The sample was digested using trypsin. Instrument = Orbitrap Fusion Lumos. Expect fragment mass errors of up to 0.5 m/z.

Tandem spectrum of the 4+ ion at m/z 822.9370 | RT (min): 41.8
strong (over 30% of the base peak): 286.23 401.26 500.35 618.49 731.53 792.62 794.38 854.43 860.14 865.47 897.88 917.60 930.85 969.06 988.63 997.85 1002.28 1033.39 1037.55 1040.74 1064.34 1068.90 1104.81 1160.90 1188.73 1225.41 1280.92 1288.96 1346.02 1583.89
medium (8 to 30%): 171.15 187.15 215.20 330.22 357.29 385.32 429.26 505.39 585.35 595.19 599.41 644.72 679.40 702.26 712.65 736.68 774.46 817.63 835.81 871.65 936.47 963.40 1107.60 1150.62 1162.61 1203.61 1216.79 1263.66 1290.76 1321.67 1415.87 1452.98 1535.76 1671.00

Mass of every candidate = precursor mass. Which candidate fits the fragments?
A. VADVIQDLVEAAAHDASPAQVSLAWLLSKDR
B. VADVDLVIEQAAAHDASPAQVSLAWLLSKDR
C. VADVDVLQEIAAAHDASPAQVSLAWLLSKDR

Option: C; peptide: VADVDVLQEIAAAHDASPAQVSLAWLLSKDR. Counting the matched b and y ions gives 31 for A, 33 for B and 38 for C.

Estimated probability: 0.99
Interpreted peaks:
- 505.39: y4
- 618.49: y5
- 731.53: y6
- 917.60: y7
- 988.63: y8
- 1188.73: y10
- 595.19: y10^2+
- 644.72: y11^2+
- 1415.87: y12
- 1583.89: y14
- 792.62: y14^2+
- 1671.00: y15
- 835.81: y15^2+
- 871.65: y16^2+
- 997.85: y18^2+
- 1033.39: y19^2+
- 1068.90: y20^2+
- 736.68: y21^3+
- 1160.90: y22^2+
- 1225.41: y23^2+
- 860.14: y24^3+
- 1346.02: y25^2+
- 897.88: y25^3+
- 930.85: y26^3+
- 1452.98: y27^2+
- 969.06: y27^3+
- 1064.34: y30^3+
- 171.15: b2
- 286.23: b3
- 385.32: b4
- 500.35: b5
- 599.41: b6
- 401.26: y3-NH3
- 774.46: b15^2+ or y22^3+